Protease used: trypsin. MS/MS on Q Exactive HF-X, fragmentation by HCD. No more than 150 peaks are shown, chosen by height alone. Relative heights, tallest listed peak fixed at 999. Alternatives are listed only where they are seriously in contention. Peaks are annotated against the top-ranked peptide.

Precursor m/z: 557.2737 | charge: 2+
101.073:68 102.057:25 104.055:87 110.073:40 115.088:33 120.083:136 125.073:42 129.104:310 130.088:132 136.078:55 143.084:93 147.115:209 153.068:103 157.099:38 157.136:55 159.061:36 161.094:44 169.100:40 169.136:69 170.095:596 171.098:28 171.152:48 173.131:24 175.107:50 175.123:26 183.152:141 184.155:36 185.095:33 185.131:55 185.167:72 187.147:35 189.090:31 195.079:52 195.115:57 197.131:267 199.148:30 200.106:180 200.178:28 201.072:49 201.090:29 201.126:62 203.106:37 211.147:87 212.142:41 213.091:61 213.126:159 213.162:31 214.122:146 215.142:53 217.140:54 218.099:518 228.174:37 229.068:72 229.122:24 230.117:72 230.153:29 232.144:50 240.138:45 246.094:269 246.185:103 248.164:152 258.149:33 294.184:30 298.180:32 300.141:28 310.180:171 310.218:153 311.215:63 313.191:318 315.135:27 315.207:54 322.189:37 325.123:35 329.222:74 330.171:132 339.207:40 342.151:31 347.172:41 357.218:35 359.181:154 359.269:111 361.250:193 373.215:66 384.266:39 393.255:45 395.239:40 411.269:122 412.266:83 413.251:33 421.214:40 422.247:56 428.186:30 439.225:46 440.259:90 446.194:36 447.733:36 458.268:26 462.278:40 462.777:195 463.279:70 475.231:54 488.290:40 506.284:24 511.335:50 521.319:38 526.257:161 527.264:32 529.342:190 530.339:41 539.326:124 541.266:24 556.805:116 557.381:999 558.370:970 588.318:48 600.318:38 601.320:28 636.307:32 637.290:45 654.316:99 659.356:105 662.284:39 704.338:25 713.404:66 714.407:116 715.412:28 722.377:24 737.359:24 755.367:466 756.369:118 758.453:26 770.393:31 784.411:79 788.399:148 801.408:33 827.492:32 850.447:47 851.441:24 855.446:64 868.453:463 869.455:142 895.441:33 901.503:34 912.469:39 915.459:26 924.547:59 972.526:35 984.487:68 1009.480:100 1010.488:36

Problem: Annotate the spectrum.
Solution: immonium Q (101.073); immonium E (102.057); immonium M (104.055); y1-18 (129.104); y1-17 (130.088); immonium Y (136.078); y1 (147.115); a2 (218.099); b2-17 (229.068); b2 (246.094); y2 (310.180); b3-17 (342.151); b3 (359.181); y3-18 (421.214); y3 (439.225); internal TQSE (446.194); y4 (526.257); y4 M+1 (527.264); y5-18 (636.307); y5-17 (637.290); y5 (654.316); y6-18 (737.359); y6 (755.367); y6 M+1 (756.369); y7-18 (850.447); y7 (868.453); y7 M+1 (869.455)

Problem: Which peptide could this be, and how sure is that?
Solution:
#1 NMLTQSEYK | 99%

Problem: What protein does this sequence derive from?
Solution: CYTH domain-containing protein (CKN69_08130, A0A7Z8D0B3, Carnobacterium divergens), residues 11 to 19.

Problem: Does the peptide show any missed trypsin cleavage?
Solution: Count: 0.